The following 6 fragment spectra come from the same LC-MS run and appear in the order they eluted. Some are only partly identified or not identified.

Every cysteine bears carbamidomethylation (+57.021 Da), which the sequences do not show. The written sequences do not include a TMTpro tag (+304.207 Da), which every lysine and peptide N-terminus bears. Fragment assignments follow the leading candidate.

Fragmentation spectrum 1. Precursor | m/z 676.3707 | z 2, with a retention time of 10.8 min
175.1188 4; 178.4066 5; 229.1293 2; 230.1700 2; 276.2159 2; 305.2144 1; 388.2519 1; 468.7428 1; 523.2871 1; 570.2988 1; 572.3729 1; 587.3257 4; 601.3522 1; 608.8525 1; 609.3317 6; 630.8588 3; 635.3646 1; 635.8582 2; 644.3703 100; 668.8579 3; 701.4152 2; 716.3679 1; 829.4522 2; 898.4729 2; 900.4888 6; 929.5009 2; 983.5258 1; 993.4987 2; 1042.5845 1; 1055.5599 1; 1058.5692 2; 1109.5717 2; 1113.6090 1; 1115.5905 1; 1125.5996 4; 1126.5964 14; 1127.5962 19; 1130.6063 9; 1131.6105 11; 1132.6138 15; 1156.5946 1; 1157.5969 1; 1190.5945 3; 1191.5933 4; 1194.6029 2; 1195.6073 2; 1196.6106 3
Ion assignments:
* 175.1188 = y1
* 587.3257 = y6
* 716.3679 = y7
* 829.4522 = y8
* 900.4888 = y9
* 523.2871 = b2
* 993.4987 = b7
* 229.1293 = y2-NH3
* 570.2988 = y6-NH3
* 572.3729 = b3-CH4SO
* 701.4152 = b4-CH4SO
* 929.5009 = b7-CH4SO
* 1042.5845 = b8-CH4SO
* 644.3703 = prec-CH4SO++
* 305.2144 = intact tag
First choice: M(ox)ALENGGLAR
Estimated confidence: 90%
Lower-ranked matches: -

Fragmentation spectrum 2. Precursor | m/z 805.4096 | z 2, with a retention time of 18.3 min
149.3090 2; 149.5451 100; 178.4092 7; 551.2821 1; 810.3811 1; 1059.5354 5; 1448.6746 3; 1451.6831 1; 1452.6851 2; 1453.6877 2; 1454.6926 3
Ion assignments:
* 1059.5354 = y10
* 551.2821 = b2
* 810.3811 = b5
First choice: MDAGMIGNQVNR
Estimated confidence: 60%
Lower-ranked matches: -

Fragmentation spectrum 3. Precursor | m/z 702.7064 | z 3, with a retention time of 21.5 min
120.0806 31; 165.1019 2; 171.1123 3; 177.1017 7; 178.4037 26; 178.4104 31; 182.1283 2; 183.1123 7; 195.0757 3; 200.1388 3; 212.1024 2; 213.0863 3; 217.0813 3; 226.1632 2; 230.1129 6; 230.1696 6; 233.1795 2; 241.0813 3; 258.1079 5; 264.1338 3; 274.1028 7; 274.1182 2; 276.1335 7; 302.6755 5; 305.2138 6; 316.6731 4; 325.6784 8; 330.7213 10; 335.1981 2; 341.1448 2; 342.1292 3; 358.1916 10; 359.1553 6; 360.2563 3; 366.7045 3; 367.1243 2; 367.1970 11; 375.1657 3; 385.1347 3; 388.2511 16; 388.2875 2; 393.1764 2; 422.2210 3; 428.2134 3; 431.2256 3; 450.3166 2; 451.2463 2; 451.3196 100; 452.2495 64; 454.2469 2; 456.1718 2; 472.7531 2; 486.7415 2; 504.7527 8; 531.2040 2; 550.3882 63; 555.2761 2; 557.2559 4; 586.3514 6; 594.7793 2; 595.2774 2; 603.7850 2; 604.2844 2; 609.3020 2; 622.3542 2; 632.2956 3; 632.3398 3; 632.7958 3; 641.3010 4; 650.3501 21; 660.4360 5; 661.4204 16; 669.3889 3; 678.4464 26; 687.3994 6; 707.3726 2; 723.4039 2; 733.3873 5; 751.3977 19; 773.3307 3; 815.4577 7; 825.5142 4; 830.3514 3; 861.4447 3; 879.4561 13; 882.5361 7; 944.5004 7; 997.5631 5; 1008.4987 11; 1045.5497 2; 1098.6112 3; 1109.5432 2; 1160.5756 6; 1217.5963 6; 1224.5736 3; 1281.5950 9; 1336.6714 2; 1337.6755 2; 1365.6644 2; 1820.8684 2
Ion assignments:
* 451.3196 = y1
* 226.1632 = y1++
* 550.3882 = y2
* 678.4464 = y3
* 825.5142 = y4
* 882.5361 = y5
* 997.5631 = y6
* 1098.6112 = y7
* 452.2495 = b1
* 650.3501 = b3
* 751.3977 = b4
* 879.4561 = b5
* 1008.4987 = b6
* 1109.5432 = b7
* 1224.5736 = b8
* 1281.5950 = b9
* 660.4360 = y3-H2O
* 661.4204 = y3-NH3
* 586.3514 = b3-CH4SO
* 632.3398 = b3-H2O
* 687.3994 = b4-CH4SO
* 733.3873 = b4-H2O
* 815.4577 = b5-CH4SO
* 861.4447 = b5-H2O
* 944.5004 = b6-CH4SO
* 1045.5497 = b7-CH4SO
* 1160.5756 = b8-CH4SO
* 1217.5963 = b9-CH4SO
* 622.3542 = a3
* 723.4039 = a4
* 212.1024 = int(TQ-H2O)
* 217.0813 = int(TD)
* 230.1129 = int(TQ)
* 258.1079 = int(QE)
* 274.1028 = int(TDG)
* 276.1335 = int(FQ)
* 341.1448 = int(TQE-H2O)
* 359.1553 = int(TQE)
* 428.2134 = int(PTTQ)
* 557.2559 = int(PTTQE)
* 120.0806 = imm. F
* 305.2138 = intact tag
First choice: M(ox)PTTQETDGFQVK
Estimated confidence: 99%
Lower-ranked matches: -

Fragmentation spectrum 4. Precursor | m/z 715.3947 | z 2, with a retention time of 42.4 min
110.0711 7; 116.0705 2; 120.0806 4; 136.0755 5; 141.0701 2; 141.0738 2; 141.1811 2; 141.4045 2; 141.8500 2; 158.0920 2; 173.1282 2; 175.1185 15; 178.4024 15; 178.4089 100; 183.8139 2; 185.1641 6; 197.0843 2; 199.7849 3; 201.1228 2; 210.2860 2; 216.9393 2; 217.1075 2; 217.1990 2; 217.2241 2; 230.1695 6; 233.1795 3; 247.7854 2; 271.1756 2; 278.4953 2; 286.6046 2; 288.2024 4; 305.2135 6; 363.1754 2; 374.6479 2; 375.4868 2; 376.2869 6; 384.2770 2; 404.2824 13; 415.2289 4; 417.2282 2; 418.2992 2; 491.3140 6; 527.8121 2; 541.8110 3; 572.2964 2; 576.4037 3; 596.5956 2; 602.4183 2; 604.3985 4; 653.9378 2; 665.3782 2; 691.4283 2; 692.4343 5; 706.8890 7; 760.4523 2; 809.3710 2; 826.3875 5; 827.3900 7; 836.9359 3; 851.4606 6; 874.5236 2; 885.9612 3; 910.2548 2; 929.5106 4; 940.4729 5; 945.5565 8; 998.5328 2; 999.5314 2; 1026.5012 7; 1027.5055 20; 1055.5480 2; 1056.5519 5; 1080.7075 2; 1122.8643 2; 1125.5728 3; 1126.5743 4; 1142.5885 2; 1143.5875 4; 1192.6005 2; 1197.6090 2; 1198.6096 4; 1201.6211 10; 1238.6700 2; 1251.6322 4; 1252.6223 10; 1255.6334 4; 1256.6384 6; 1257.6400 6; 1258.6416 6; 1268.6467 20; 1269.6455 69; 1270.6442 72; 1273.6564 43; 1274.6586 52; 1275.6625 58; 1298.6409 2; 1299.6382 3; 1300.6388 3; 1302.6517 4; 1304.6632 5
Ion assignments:
* 175.1185 = y1
* 288.2024 = y2
* 826.3875 = y7
* 1026.5012 = y9
* 404.2824 = b1
* 491.3140 = b2
* 604.3985 = b3
* 691.4283 = b4
* 851.4606 = b5
* 998.5328 = b6
* 1055.5480 = b7
* 1142.5885 = b8
* 158.0920 = y1-NH3
* 271.1756 = y2-NH3
* 415.2289 = y4-NH3
* 376.2869 = a1
* 576.4037 = a3
* 120.0806 = imm. F
* 305.2135 = intact tag
* 999.5314 = b6 isotope
First choice: VSISCFGSLR
Estimated confidence: 90%
Lower-ranked matches: -

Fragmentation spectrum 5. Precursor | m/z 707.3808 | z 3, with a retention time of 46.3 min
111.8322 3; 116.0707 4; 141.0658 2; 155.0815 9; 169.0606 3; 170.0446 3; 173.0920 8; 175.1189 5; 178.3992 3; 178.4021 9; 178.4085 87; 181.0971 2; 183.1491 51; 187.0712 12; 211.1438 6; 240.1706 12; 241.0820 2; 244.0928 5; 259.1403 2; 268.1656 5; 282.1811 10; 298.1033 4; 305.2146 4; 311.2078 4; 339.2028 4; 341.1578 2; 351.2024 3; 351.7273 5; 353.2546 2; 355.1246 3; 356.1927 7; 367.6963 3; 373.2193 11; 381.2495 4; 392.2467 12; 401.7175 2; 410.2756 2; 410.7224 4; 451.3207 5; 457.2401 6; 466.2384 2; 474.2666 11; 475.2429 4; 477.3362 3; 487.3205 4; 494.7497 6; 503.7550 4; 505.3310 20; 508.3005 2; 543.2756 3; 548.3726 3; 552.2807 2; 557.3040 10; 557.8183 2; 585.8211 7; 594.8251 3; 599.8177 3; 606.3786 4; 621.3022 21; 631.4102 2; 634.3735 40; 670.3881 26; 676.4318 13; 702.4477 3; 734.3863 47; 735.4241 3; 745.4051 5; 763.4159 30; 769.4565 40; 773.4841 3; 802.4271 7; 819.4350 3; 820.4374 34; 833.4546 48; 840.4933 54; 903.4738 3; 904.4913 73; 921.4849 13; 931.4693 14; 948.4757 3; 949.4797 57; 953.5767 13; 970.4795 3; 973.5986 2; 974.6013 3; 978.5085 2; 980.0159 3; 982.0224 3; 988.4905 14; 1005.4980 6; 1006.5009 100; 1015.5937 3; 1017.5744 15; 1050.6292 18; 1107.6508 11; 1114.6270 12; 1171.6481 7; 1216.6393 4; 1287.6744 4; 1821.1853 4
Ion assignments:
* 175.1189 = y1
* 373.2193 = y3
* 474.2666 = y4
* 621.3022 = y5
* 734.3863 = y6
* 367.6963 = y6++
* 833.4546 = y7
* 904.4913 = y8
* 1017.5744 = y9
* 1114.6270 = y10
* 557.8183 = y10++
* 1171.6481 = y11
* 392.2467 = b1
* 505.3310 = b2
* 634.3735 = b3
* 763.4159 = b4
* 820.4374 = b5
* 949.4797 = b6
* 1006.5009 = b7
* 1216.6393 = b9
* 1287.6744 = b10
* 259.1403 = y2-NH3
* 356.1927 = y3-NH3
* 457.2401 = y4-NH3
* 557.3040 = y5-CH4SO
* 670.3881 = y6-CH4SO
* 769.4565 = y7-CH4SO
* 840.4933 = y8-CH4SO
* 953.5767 = y9-CH4SO
* 1050.6292 = y10-CH4SO
* 1107.6508 = y11-CH4SO
* 487.3205 = b2-H2O
* 745.4051 = b4-H2O
* 802.4271 = b5-H2O
* 931.4693 = b6-H2O
* 988.4905 = b7-H2O
* 477.3362 = a2
* 606.3786 = a3
* 735.4241 = a4
* 921.4849 = a6
* 978.5085 = a7
* 155.0815 = int(GP)
* 169.0606 = int(EG-H2O)
* 183.1491 = int(PI-CO)
* 187.0712 = int(EG)
* 211.1438 = int(PI)
* 244.0928 = int(GEG)
* 268.1656 = int(GPI)
* 282.1811 = int(PIA)
* 339.2028 = int(GPIA)
* 381.2495 = int(PIAV)
* 305.2146 = intact tag
First choice: SLEEGEGPIAVIM(ox)TPTR
Estimated confidence: 99%
Lower-ranked matches: -

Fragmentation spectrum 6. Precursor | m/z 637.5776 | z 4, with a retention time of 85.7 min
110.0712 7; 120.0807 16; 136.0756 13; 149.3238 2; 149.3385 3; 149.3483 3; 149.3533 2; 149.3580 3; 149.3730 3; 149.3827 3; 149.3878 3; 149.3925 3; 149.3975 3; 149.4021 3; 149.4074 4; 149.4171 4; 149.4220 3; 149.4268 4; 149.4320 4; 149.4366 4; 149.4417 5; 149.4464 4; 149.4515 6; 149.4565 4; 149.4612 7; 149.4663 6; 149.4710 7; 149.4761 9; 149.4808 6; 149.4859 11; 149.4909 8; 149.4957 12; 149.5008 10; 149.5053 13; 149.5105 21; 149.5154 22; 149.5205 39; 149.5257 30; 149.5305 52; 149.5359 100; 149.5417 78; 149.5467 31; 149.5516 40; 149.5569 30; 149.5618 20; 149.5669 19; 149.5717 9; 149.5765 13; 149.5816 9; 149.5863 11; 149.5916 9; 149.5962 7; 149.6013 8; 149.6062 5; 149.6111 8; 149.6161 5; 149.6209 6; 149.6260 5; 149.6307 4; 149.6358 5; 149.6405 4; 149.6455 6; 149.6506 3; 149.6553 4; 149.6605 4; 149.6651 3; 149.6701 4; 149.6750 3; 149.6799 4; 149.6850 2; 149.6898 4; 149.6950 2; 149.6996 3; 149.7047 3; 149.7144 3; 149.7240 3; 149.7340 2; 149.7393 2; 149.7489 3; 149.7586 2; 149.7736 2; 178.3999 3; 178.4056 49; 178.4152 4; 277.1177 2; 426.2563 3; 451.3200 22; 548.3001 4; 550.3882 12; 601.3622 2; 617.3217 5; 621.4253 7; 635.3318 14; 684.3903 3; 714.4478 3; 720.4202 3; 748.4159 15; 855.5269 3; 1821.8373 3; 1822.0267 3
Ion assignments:
* 451.3200 = y1
* 550.3882 = y2
* 621.4253 = y3
* 855.5269 = y5
* 548.3001 = b3
* 635.3318 = b4
* 748.4159 = b5
* 617.3217 = b4-H2O
* 720.4202 = a5
* 120.0807 = imm. F
* 136.0756 = imm. Y
First choice: GGESIYGGFFEDESFAVK
Estimated confidence: 90%
Lower-ranked matches: -

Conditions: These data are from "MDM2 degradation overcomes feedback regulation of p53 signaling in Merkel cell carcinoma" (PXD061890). Origin (species): Homo sapiens. Proteolysis: trypsin. Mass spectrometer Orbitrap Fusion Lumos, fragmentation HCD.